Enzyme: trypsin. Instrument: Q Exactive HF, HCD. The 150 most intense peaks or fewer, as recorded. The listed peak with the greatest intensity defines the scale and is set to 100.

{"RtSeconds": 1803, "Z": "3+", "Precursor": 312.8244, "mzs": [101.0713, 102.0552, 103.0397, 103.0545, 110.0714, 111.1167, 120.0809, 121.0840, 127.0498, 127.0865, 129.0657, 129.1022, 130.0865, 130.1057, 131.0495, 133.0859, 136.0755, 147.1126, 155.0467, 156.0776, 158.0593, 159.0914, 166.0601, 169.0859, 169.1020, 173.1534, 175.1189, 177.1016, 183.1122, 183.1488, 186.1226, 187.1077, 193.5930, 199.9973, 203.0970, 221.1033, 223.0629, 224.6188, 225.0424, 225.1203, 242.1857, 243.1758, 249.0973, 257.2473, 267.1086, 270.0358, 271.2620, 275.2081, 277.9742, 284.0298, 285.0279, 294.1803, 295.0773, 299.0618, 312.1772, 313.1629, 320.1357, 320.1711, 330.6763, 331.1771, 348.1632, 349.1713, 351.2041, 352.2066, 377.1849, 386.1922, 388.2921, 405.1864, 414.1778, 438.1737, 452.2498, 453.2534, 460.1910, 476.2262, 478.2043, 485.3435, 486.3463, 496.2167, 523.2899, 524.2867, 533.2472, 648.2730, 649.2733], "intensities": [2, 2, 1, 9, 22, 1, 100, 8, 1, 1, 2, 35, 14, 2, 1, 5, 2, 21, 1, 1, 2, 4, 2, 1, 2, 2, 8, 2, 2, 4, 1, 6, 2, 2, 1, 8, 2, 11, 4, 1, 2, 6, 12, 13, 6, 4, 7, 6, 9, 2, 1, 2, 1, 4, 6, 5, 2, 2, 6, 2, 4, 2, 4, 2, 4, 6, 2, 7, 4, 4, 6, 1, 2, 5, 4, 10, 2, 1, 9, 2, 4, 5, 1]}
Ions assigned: 102.0552 immonium E; 110.0714 immonium H; 120.0809 immonium F; 121.0840 immonium F 13C; 129.1022 y_1-H2O; 130.0865 y_1-NH3; 130.1057 y_1-H2O 13C; 147.1126 y_1; 249.0973 internal EH-H2O; 267.1086 internal EH; 294.1803 y_2; 330.6763 y_6++; 331.1771 y_6++ 13C; 351.2041 y_3; 352.2066 y_3 13C; 386.1922 y_7-H2O++; 414.1778 b_3; 452.2498 y_4; 453.2534 y_4 13C; 523.2899 y_5
Putative peptide: FEHATGFK
Conf.: high, 99%
Chemical formula: C44H61N11O12
Share of listed intensity explained: 54%
Cleavages seen: 6 of 7
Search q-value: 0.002
Measured neutral mass: 935.451 Da